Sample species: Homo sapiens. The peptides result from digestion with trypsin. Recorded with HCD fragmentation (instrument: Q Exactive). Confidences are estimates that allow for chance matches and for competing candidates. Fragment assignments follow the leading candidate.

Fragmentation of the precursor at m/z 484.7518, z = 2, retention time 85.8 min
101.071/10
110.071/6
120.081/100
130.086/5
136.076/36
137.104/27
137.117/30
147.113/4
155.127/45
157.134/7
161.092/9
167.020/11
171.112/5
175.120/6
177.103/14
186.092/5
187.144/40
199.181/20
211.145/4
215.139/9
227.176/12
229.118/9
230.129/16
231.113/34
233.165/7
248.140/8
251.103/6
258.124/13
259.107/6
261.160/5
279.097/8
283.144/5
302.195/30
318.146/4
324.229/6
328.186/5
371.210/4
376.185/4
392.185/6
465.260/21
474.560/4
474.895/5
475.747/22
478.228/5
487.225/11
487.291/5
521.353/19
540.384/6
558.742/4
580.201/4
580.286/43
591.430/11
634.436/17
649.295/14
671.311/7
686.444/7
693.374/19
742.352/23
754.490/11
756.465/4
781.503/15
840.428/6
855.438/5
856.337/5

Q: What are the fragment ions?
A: {"101.071": "a1", "120.081": "immonium F", "136.076": "immonium Y", "137.117": "y1-H2O", "155.127": "y1", "229.118": "LD internal", "233.165": "FL-CO internal", "248.140": "a2", "251.103": "DY-CO internal", "258.124": "b2-H2O", "259.107": "b2-NH3", "261.160": "FL internal", "279.097": "DY internal", "302.195": "y2", "371.210": "b3-H2O", "376.185": "FLD internal", "392.185": "LDY internal", "465.260": "y3", "475.747": "parent-H2O 2+", "487.225": "b4-NH3", "580.286": "y4", "649.295": "b5-H2O", "693.374": "y5"}

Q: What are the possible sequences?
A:
1) QFLDYFK[Label:13C(6)15N(2)] (prob. 99%)

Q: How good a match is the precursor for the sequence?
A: Theoretical m/z = 484.7520, thus error = -0.4 ppm.

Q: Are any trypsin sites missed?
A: No missed sites.

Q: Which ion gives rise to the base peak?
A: The peak at m/z 120.081 belongs to immonium F, i.e. the immonium ion of phenylalanine.

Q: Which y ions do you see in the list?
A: y1, y2, y3, y4 and y5.